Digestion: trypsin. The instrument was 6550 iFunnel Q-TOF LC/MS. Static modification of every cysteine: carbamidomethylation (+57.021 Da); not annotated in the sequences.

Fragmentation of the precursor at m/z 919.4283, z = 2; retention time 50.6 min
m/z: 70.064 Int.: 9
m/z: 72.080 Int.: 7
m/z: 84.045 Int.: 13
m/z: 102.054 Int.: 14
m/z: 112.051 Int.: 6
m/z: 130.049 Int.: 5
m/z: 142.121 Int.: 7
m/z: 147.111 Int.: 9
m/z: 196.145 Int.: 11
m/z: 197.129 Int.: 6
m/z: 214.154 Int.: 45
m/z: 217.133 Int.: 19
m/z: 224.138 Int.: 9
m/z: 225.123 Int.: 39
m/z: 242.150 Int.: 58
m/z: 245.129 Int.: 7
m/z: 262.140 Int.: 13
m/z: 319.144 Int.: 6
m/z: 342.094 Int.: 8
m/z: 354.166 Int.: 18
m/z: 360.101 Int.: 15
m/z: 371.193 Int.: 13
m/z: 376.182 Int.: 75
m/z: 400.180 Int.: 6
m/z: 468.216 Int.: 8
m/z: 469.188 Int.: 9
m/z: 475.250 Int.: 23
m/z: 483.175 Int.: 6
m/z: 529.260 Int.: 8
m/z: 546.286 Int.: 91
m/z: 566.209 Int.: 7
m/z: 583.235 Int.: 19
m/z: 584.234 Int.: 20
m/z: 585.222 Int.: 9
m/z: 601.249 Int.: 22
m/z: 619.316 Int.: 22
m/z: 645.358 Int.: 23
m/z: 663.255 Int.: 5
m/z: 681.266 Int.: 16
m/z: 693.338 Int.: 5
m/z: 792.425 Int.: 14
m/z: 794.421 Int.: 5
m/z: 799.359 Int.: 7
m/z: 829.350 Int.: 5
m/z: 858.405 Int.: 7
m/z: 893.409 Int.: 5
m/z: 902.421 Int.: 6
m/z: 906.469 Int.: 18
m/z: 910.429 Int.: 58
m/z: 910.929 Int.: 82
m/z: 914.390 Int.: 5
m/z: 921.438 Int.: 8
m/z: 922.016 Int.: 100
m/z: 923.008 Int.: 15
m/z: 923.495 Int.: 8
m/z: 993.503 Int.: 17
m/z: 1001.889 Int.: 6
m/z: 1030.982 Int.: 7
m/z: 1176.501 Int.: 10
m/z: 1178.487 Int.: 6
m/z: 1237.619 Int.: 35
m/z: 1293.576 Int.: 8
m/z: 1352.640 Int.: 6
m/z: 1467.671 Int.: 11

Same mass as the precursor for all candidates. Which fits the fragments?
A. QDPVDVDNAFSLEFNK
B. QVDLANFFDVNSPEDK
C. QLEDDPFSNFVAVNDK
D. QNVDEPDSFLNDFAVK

Candidate C.

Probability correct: 99%
Ions assigned: y(1) (147.111) | y(2) (262.140) | y(3) (376.182) | y(4) (475.250) | y(5) (546.286) | y(6) (645.358) | y(7) (792.425) | y(8) (906.469) | y(9) (993.503) | y(11) (1237.619) | y(11)^2 (619.316) | y(12) (1352.640) | y(13) (1467.671) | b(2) (242.150) | b(3) (371.193) | b(5) (601.249) | y(5)-NH3 (529.260) | b(2)-H2O (224.138) | b(2)-NH3 (225.123) | b(3)-NH3 (354.166) | b(4)-H2O (468.216) | b(4)-NH3 (469.188) | b(5)-H2O (583.235) | b(6)-NH3 (681.266) | b(8)-H2O (914.390) | b(10)-NH3 (1176.501) | a(2) (214.154) | precursor-H2O^2 (910.429) | precursor-NH3^2 (910.929) | int. PF-CO (217.133) | int. PF (245.129) | int. EDD-H2O (342.094) | int. EDD (360.101) | int. AVND (400.180) | immonium P (70.064) | immonium V (72.080) | immonium E-H2O (84.045) | immonium E (102.054)